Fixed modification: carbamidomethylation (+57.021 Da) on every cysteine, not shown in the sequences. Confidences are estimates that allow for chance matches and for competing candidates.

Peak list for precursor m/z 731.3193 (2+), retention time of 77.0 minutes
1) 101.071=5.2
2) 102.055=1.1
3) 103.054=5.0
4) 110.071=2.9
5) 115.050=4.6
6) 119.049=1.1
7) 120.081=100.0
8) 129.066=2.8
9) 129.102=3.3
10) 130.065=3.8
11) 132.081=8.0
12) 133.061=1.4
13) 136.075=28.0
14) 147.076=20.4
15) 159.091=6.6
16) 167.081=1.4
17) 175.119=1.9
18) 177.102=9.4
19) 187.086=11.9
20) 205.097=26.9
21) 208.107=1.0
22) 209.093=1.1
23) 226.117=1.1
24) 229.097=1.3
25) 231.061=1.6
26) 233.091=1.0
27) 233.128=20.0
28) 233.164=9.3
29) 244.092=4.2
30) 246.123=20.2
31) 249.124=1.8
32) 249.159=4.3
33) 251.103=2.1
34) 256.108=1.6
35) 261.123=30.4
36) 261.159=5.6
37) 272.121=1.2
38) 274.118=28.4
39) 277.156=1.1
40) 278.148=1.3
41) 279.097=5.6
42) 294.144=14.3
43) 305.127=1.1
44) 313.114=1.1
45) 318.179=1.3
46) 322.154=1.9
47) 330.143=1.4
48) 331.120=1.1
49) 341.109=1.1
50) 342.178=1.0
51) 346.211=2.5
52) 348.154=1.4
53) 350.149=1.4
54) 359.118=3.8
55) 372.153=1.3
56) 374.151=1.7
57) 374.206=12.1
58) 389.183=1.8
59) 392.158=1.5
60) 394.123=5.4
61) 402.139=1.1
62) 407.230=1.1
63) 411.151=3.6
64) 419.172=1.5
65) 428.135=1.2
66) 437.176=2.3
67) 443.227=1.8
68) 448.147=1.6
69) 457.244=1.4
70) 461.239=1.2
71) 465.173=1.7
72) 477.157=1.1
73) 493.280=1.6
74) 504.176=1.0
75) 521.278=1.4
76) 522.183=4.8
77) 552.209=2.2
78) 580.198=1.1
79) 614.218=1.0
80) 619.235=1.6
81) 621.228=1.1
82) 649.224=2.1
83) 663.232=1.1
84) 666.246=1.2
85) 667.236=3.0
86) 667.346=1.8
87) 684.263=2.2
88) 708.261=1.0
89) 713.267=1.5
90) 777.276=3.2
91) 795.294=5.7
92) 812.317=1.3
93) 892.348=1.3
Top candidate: SWYDDQPYIFGA (0.50); else SWYDDQPYLFGA (0.50)
These differ only by I and L, which have the same mass.
Labelled peaks (top candidate): immonium Q at 101.071, immonium F at 120.081, y2-H2O at 129.066, immonium Y at 136.075, y2 at 147.076, immonium W at 159.091, int(FG-CO) at 177.102, int(FG) at 205.097, int(QP) at 226.117, int(DD) at 231.061, int(PY-CO) at 233.128, int(IF-CO) at 233.164, int(DQ) at 244.092, a2 at 246.123, int(YI-CO) at 249.159, int(YD-CO) at 251.103, b2-H2O at 256.108, int(PY) at 261.123, int(IF) at 261.159, b2 at 274.118, int(YI) at 277.156, int(YD) at 279.097, y3 at 294.144, int(IFG) at 318.179, int(WY-CO) at 322.154, int(WY) at 350.149, int(DDQ) at 359.118, int(PYI) at 374.206, int(QPY) at 389.183, int(YDD) at 394.123, y4 at 407.230, b3-H2O at 419.172, int(PYIF) at 521.278, int(YDDQ) at 522.183, b4 at 552.209, b5-H2O at 649.224, b5 at 667.236, y6 at 667.346, b6-H2O at 777.276, b6 at 795.294, b7 at 892.348

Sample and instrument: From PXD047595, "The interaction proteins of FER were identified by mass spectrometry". Sample organism: Arabidopsis thaliana. Experimental condition: genotype: FER-GFP transgenic; treatment: FER-GFP pull-down. Digestion enzyme: trypsin. The peptide ions were fragmented by HCD; the mass spectrometer was Q Exactive Plus.